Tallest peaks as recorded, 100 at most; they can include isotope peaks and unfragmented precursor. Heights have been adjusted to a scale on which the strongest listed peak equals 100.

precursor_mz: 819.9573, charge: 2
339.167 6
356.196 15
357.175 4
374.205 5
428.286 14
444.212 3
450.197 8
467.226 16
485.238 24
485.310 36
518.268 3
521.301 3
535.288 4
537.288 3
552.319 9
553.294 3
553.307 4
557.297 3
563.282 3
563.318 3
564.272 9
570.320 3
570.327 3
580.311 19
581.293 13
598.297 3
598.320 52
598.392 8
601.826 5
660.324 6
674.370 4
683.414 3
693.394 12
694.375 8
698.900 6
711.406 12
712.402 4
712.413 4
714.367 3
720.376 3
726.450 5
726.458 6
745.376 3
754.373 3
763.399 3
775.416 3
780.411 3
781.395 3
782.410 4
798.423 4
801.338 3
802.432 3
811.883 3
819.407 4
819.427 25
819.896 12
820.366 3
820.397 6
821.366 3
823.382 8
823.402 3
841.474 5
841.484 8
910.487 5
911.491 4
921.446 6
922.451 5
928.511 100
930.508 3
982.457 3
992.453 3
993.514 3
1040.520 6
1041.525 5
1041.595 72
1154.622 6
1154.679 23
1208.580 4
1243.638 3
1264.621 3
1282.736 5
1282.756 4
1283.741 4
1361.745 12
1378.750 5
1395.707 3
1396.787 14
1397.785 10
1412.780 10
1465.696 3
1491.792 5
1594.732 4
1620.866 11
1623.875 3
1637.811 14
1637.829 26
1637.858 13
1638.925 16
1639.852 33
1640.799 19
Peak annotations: y4 (428.286), y5 +G (485.310), y6 +I (598.392), y7 +Q (726.450), y8 +D (841.474), y9 +S (928.511), y10 +I (1041.595), y10++ (521.301), y11 +L (1154.679), y12 +Q (1282.736), y13 +N (1396.787), y13++ (698.900), b3 +EIN (357.175), b4 +Q (485.238), b5 +L (598.320), b6 +I (711.406), b10 (1154.622), y9-H2O (910.487), b3-H2O (339.167), b4-H2O (467.226), b5-H2O (580.311), b5-NH3 (581.293), b6-H2O (693.394), b6-NH3 (694.375), a5 (570.327), a6 (683.414), int INQ (356.196), int ISDQ (444.212), b6 isotope (712.413), y9-H2O isotope (911.491), y12 isotope (1283.741), y13 isotope (1397.785)
Call: EINQLISDQIGPIAK
Certainty: confident
Molecular formula: C72H123N19O24 | Precursor mass error: +0.7 ppm | Observed mass: 1637.900 Da

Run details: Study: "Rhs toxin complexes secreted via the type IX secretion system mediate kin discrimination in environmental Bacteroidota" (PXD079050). Organism of origin: Chryseobacterium nematophagum. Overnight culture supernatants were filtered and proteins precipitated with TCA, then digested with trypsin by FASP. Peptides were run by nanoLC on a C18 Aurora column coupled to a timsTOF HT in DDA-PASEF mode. The sample: material: culture supernatant (secreted proteins); time: overnight culture; extract: TCA precipitation. The protease used was trypsin. Analysis was carried out on timsTOF HT.